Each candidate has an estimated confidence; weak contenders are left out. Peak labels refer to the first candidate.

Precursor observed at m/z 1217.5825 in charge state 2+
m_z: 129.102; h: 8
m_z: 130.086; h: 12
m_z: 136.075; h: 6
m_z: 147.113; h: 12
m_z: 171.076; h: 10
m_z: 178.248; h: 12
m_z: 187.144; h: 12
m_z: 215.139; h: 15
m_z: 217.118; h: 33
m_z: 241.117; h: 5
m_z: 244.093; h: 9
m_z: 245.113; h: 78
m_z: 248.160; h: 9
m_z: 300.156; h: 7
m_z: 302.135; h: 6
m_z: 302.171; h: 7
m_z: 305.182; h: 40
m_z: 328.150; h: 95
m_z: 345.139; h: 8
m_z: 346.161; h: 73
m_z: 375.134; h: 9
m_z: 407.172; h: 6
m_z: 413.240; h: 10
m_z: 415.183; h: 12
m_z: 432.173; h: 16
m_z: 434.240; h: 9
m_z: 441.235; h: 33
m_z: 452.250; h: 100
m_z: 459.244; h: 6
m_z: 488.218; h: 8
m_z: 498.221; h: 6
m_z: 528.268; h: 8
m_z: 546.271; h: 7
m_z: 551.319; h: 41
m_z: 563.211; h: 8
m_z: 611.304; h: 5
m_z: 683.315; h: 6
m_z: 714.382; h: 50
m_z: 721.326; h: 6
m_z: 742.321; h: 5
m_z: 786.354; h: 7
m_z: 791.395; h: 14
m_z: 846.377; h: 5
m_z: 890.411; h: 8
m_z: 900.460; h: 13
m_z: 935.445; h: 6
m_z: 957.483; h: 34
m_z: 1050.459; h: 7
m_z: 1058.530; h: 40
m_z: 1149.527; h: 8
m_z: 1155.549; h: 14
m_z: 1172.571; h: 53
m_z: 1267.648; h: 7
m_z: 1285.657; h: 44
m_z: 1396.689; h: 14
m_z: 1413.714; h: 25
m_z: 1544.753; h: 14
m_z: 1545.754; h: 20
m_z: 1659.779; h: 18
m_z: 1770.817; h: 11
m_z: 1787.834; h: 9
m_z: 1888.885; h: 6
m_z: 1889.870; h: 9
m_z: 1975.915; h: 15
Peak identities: -
Candidates, best first: no reliable match

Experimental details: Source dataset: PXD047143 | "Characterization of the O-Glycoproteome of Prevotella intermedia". Sample: Prevotella intermedia ATCC 25611 = DSM 20706. Cells lysed and fractionated; SDS-PAGE into 12 gel segments, in-gel trypsin digestion; Dionex UHPLC with Orbitrap Fusion Lumos, FAIMS, HCD/CID/ETD/EThcD. Conditions of this sample: strain: ATCC 25611. The digesting enzyme was trypsin. Data were collected on Orbitrap Fusion Lumos.